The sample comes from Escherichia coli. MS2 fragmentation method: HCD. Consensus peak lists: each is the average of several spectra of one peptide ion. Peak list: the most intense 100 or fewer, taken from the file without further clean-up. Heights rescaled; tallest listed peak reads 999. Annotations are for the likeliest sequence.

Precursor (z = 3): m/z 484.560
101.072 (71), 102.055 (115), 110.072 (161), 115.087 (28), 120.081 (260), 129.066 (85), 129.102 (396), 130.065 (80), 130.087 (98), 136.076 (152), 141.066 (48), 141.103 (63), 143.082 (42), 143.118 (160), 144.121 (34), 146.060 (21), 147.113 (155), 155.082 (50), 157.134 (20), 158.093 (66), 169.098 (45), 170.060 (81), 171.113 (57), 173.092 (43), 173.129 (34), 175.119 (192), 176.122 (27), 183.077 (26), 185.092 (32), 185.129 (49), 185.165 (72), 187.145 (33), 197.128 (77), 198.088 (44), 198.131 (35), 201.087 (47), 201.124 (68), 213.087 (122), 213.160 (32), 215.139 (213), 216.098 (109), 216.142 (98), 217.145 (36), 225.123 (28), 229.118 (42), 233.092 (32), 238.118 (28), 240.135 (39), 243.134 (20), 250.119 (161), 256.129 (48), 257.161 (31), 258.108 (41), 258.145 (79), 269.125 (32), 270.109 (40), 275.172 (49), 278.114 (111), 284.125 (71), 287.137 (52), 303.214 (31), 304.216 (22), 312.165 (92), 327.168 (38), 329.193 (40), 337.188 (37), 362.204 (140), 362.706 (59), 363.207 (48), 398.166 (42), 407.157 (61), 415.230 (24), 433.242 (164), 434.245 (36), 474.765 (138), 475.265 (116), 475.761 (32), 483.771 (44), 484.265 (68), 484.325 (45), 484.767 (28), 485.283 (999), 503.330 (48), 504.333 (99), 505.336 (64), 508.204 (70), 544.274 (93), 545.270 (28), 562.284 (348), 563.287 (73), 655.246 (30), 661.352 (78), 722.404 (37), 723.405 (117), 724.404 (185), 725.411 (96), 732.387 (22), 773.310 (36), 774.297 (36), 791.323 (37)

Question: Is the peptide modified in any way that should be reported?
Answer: Nope.

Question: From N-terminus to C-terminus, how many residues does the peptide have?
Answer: Its length is 13 residues.

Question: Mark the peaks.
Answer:
y1 +K: 147.113
y2 +Q: 275.172
y3 +S: 362.204
y4 +A: 433.242
y5 +E: 562.284
y6 +V: 661.352
y7 +A: 732.387
b2 +NY: 278.114
b3 +E: 407.157
b4 +T: 508.204
b7 +PDA: 791.323
y1-H2O: 129.102
y1-NH3: 130.087
y2-H2O: 257.161
y2-NH3: 258.145
y3-NH3++: 173.092
y4-H2O: 415.230
y5-H2O: 544.274
b7-H2O: 773.310
b7-NH3: 774.297
a2: 250.119
internal-ASQ-H2O: 269.125
internal-PDA: 284.125
internal-ASQ: 287.137
Imm-Q: 101.072
Imm-E: 102.055
Imm-Y: 136.076
y3 isotope: 363.207
y4 isotope: 434.245
y5-H2O isotope: 545.270
y5 isotope: 563.287

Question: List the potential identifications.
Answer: NYETPDAVEASQK - very strong, 99%

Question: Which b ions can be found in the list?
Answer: b2, b3, b4 and b7.

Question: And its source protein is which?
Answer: Nus factor SuhB (suhB, P0ADG4), residues 22 to 34.

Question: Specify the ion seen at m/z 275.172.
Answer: m/z 275.172 corresponds to y2, i.e. the last 2 residues (QK), charge 1+.

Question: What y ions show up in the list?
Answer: y1, y2, y3, y4, y5, y6 and y7.